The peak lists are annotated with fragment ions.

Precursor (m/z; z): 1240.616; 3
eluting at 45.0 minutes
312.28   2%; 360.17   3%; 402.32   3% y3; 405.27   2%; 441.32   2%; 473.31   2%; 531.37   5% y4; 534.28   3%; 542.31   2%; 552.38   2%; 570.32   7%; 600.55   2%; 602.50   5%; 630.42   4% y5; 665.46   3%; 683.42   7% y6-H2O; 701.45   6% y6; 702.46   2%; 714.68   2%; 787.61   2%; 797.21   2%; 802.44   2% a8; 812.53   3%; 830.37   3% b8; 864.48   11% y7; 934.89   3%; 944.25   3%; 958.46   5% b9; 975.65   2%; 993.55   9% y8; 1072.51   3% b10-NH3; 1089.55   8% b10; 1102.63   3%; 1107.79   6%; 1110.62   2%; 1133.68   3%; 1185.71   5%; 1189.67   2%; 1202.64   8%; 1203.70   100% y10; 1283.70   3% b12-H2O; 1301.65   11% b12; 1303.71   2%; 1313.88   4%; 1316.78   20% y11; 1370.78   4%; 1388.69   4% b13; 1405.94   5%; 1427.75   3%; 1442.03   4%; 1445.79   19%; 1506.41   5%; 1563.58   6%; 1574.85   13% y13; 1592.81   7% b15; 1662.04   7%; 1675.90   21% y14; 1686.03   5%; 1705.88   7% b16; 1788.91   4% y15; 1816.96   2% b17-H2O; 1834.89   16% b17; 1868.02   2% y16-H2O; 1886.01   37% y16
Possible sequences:
- GLDDDDAKQMIVSGFIEPITEELPIEYAVELNR [secure, 99%]
Chemical formula: C164H259N39O57S
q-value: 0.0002
Neutral mass: 3718.826 Da
Residues the ladder does not order: G1-K8, I11-V12, G14-F15, P24-I25, L31-R33

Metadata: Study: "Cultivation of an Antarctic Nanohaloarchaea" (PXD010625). Conditions of this sample: run type: fraction series; organism: Candidatus Nanohaloarchaeum antarcticus with Halorubrum lacusprofundi (enrichment co-culture); material: cells (whole cell protein extract); extract: SDS-PAGE gel slice, in-gel trypsin digest; fraction: gel slice 52-95 kDa. Peptides were produced with trypsin as the protease. Data were collected on Orbitrap Fusion Lumos. Fragments were measured at unit resolution, so match them within 0.5 m/z.